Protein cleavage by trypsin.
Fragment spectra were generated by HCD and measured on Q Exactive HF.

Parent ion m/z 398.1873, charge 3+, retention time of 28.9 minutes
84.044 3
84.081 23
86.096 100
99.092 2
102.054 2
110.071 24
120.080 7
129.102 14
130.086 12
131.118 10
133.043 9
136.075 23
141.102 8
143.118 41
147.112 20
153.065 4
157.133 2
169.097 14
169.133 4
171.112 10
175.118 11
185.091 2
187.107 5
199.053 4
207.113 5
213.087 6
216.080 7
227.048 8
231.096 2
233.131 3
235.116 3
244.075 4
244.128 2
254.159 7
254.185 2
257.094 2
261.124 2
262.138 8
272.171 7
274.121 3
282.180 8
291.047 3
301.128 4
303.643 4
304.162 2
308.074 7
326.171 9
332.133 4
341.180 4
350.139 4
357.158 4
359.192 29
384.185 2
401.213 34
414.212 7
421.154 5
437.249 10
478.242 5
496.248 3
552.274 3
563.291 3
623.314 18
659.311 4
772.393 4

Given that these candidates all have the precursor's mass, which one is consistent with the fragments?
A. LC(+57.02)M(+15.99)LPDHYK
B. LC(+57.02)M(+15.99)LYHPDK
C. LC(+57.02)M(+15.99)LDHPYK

Option B, LC(+57.02)M(+15.99)LYHPDK. Looking at matched b and y ions, we get 5 for A, 8 for B and 5 for C.

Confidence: high
Identified fragments: imm. L/I 86.096, y3 359.192, imm. H 110.071, imm. Y 136.075, imm. K-NH3 84.081, y1 147.112, y1-H2O 129.102, y1-NH3 130.086, imm. C(cam) 133.043, y2 262.138, int LYH 414.212, int C(+57.02)M(+15.99) 308.074, int PD 213.087, b3 421.154, y4-H2O 478.242, b3-CH4SO 357.158, y6 772.393, int YH 301.128, y5 659.311, y3-H2O 341.180, int HP 235.116, y4 496.248, int M(+15.99)L-CO 233.131, b2 274.121, int M(+15.99)L 261.124, y2-H2O 244.128, int PD-CO 185.091